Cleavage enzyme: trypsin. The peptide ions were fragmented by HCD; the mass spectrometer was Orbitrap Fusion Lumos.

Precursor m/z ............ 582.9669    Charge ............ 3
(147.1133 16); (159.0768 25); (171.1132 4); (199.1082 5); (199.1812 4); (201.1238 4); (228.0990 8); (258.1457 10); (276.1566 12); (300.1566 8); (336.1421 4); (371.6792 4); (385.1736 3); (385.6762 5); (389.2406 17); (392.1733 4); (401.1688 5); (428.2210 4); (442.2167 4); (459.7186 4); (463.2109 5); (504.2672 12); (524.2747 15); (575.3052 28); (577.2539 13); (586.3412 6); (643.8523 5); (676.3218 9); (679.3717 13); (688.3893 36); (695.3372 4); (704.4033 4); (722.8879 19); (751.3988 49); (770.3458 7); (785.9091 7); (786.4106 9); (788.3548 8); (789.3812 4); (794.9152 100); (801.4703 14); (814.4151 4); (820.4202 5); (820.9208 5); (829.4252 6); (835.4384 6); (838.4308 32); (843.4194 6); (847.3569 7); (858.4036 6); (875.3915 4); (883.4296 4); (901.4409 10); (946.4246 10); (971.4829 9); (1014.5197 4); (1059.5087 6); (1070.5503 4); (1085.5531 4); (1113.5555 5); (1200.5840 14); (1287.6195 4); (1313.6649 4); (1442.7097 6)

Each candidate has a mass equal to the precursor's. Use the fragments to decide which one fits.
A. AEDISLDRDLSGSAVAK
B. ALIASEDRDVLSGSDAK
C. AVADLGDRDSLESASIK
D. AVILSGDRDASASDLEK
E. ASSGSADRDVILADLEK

E, which is ASSGSADRDVILADLEK. For the b and y ions, the match counts are 2 for A, 5 for B, 4 for C, 8 for D and 18 for E.

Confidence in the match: near certain, 99%
Peak labels: y1 (147.1133), b2 (159.0768), b3-H2O (228.0990), y2-H2O (258.1457), y2 (276.1566), internal LAD (300.1566), y3 (389.2406), y4 (504.2672), y5 (575.3052), y10^2+ (586.3412), y11^2+ (643.8523), y12^2+ (679.3717), y6 (688.3893), y13^2+ (722.8879), y14^2+ (751.3988), y15-H2O^2+ (785.9091), y15-H2O^2+ iso1 (786.4106), y15^2+ (794.9152), y7 (801.4703), y16-H2O^2+ (829.4252), y16^2+ (838.4308), b9 (847.3569), b10 (946.4246), b11 (1059.5087)
Apparently also in the isolation window: VTDEHIYLVVNAGC[+57.0215]R, charge 3, m/z 582.63; its peaks: b2 (201.1238), y3 (392.1733), y4 (463.2109), y5 (577.2539), y6 (676.3218), b6 (695.3372), b7 (858.4036), b8 (971.4829), b9 (1070.5503)